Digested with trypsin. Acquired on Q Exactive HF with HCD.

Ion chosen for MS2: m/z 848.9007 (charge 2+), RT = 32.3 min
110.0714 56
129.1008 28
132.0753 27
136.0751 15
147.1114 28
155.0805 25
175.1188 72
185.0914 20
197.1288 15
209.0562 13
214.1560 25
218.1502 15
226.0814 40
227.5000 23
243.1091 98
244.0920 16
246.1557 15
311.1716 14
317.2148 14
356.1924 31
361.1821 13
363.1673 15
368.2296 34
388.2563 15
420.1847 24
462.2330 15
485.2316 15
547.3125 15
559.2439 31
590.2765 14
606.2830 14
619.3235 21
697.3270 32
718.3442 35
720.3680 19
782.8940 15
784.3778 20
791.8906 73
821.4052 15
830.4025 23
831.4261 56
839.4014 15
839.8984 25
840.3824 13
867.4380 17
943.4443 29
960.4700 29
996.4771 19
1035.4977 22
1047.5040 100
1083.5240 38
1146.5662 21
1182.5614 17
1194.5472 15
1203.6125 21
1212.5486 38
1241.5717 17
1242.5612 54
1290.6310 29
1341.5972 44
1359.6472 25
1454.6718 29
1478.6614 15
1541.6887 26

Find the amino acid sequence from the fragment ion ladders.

The 2+ precursor ion, m/z 848.9007, has neutral mass 1695.787 Da.

y series, reading in from the C-terminus, initial value water plus a proton (19.018):
y1 147.1114: +128.0936 = K
y3 317.2148: +170.1034 = a gap that fits A + V, or G + L/I (order open)
y4 388.2563: +71.0415 = A
y6 619.3235: +231.0672 = a gap that fits A + C(+57.02) (order open)
y7 720.3680: +101.0445 = T
y8 867.4380: +147.0700 = F
y9 996.4771: +129.0391 = E
y10 1083.5240: +87.0469 = S
y11 1212.5486: +129.0246 = E
y12 1341.5972: +129.0486 = E
y13 1454.6718: +113.0746 = L/I
From the final y ion to the full peptide (MH+): 242.12 = a gap that fits E + L/I, or K + N (order open)

b series read N-terminus first; origin at a proton (1.007):
b2 243.1091: +242.1018 = a gap that fits N + Q (order open)
b3 356.1924: +113.0833 = L/I
b4 485.2316: +129.0392 = E

Putting the steps together: [242.1018 Da]LEESEFT[231.0672 Da]A[170.1034 Da]K. This is not a full sequence. L stands for leucine or isoleucine, which have the same mass.

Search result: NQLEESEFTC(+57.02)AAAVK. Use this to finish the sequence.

242.1018 Da is NQ, whose residues add up to 242.102.
231.0672 Da is C(+57.02)A, whose residues add up to 231.068.
170.1034 Da is AV, whose residues add up to 170.106.
Peptide mass: 1695.777 Da (calculated).

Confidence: very high, 99%
Marked peaks: 129.1008 -> y1-18, 147.1114 -> y1, 226.0814 -> b2-17, 243.1091 -> b2, 317.2148 -> y3, 356.1924 -> b3, 388.2563 -> y4, 485.2316 -> b4, 619.3235 -> y6, 720.3680 -> y7, 839.8984 -> precursor-18^2, 840.3824 -> precursor-17^2, 867.4380 -> y8, 996.4771 -> y9, 1083.5240 -> y10, 1194.5472 -> y11-18, 1212.5486 -> y11, 1341.5972 -> y12, 1454.6718 -> y13